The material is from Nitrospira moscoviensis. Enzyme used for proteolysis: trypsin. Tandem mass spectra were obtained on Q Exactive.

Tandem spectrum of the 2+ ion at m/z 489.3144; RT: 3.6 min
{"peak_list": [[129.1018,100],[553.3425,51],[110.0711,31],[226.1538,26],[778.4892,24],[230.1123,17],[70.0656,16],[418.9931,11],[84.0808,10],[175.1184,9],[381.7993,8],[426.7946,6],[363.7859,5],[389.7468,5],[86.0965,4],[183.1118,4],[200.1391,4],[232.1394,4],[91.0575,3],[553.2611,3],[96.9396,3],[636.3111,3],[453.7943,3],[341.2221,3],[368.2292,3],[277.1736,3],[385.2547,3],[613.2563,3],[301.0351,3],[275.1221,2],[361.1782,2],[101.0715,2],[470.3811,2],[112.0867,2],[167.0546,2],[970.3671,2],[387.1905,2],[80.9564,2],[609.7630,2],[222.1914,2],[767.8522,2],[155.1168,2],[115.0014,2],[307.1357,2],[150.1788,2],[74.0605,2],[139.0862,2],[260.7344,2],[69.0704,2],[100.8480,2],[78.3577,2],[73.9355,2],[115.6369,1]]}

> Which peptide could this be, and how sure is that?
AKPKPAPLR
Estimated confidence: firm
Alternative assignments: none

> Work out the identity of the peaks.
70.0656 -> Imm-P, 84.0808 -> Imm-K-NH3, 86.0965 -> Imm-L/I, 112.0867 -> Imm-R-NH3, 175.1184 -> y1, 183.1118 -> b2-NH3, 200.1391 -> b2, 277.1736 -> y5++, 341.2221 -> y6++, 368.2292 -> y3-NH3, 385.2547 -> y3, 389.7468 -> y7++, 453.7943 -> y8++, 553.3425 -> y5, 778.4892 -> y7

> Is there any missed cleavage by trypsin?
There are none.

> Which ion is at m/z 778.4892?
m/z 778.4892 = y7; the last 7 residues (PKPAPLR), charge 1+.

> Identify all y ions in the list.
y1, y3, y5, y6, y7 and y8.

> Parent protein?
Thiamine thiazole synthase (thi4, A0A0K2G8T3), residues 2 to 10.